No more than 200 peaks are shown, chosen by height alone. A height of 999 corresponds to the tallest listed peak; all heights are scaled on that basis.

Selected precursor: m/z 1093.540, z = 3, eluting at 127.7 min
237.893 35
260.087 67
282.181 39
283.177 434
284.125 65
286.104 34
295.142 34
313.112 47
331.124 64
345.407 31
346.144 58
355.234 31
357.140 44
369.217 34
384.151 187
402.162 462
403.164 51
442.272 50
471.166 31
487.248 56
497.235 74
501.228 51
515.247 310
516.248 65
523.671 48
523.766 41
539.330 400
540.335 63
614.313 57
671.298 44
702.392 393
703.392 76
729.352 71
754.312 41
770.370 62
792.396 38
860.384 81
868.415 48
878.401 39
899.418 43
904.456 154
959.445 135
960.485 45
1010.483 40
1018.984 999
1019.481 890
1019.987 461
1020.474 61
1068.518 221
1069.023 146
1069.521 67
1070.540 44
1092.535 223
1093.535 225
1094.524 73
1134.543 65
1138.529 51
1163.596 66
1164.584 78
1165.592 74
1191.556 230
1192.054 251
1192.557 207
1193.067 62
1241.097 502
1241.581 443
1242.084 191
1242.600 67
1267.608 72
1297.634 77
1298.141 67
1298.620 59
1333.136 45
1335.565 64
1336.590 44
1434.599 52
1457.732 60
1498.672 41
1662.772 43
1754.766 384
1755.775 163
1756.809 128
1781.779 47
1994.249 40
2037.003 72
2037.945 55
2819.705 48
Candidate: (ac)-LKSGDAAIVDMVPGKPMC(cam)VESFSDYPPLGR [85%]
Modifications: acetylation on the N-terminus and carbamidomethylation on C18; Elemental formula: C144H228N36O45S3; Calculated monoisotopic mass: 3277.5821 Da; Intensity explained: 61%
Identified fragments:
m/z 1018.984: y(18)++
m/z 1019.481: y(18)++ isotope
m/z 1241.097: y(22)++
m/z 1019.987: y(18)++ 2nd isotope
m/z 283.177: internal PGK
m/z 539.330: y(5)
m/z 702.392: y(6)
m/z 1754.766: y(15)
m/z 1192.054: y(21)++ isotope
m/z 1191.556: y(21)++
m/z 1093.535: precursor+++
m/z 1068.518: y(19)++
m/z 1192.557: y(21)++ 2nd isotope
m/z 1755.775: y(15) isotope
m/z 904.456: y(8)
m/z 1069.023: y(19)++ isotope
m/z 1297.634: y(23)++
m/z 703.392: y(6) isotope
m/z 1267.608: y(11)
m/z 260.087: internal SGD
m/z 1069.521: y(19)++ 2nd isotope
m/z 1298.141: y(23)++ isotope
m/z 331.124: internal SGDA
m/z 540.335: y(5) isotope
m/z 1193.067: y(21)++ 3rd isotope
m/z 346.144: internal VDM
m/z 614.313: b(6)
m/z 442.272: y(4)
m/z 1333.136: y(24)++
m/z 671.298: internal PGKPMC(cam)
m/z 1010.483: y(18)-NH3++
m/z 355.234: internal AAIV

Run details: Origin (species): Homo sapiens. Sample conditions: material: cord blood-derived erythroid cells; fraction: SCX fraction 2; method: Q Exactive, label-free. Fragmentation used: HCD.